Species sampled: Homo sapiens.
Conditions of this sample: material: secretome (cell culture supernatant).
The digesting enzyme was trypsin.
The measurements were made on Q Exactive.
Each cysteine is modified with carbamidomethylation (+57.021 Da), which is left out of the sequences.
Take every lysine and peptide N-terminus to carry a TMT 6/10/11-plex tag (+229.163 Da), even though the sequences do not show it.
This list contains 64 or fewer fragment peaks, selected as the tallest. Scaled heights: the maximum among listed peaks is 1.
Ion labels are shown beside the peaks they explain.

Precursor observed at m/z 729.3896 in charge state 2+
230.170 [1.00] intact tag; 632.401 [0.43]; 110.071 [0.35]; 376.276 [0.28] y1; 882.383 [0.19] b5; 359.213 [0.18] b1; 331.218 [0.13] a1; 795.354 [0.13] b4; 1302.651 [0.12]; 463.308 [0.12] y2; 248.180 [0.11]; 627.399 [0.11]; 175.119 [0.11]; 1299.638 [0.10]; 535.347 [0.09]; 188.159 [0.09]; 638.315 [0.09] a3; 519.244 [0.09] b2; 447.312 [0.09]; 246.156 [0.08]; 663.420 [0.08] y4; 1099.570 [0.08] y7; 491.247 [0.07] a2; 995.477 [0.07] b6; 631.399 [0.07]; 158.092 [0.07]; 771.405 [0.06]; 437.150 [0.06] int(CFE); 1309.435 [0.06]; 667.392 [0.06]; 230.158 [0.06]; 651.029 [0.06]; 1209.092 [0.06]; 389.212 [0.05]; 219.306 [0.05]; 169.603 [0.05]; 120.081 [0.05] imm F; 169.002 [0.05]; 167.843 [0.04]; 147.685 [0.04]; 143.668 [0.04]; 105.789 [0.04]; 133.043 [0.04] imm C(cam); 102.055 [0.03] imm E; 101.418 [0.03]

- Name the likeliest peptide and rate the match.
  ECFESLSK
Confidence in the match: 99%